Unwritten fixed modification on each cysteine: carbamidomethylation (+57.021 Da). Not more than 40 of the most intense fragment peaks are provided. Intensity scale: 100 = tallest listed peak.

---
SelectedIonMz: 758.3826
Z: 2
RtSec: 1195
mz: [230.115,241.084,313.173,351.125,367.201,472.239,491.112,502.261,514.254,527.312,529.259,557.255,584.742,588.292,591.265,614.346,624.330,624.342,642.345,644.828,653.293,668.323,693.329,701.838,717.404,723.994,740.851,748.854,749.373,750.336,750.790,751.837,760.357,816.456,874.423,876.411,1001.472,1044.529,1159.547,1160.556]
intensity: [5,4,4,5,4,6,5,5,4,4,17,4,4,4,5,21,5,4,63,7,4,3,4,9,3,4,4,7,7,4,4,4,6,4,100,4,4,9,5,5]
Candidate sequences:
  LDKDGIPVSSEAER (90%)
Mods: none; Molecular formula: C63H106N18O25; Theoretical neutral mass: 1514.7577 Da; Intensity explained: 71%; Stretches of unproven order: D2-K3, P7-S9, S10-R14
Peak annotations:
472.239  b4
514.254  y10-17^2+
529.259  b5
591.265  y5
614.346  a6
624.330  b6-18
642.345  b6
693.329  y13-17^2+
701.838  y13^2+
749.373  parent-18^2+
760.357  y7-17
874.423  y8
1044.529  y10
1159.547  y11
1160.556  y11 M+1

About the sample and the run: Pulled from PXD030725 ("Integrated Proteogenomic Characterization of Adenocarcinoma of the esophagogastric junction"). Sample organism: Homo sapiens. Sample conditions: material: esophagogastric junction tissue. enzyme=trypsin. Data were collected on autoflex.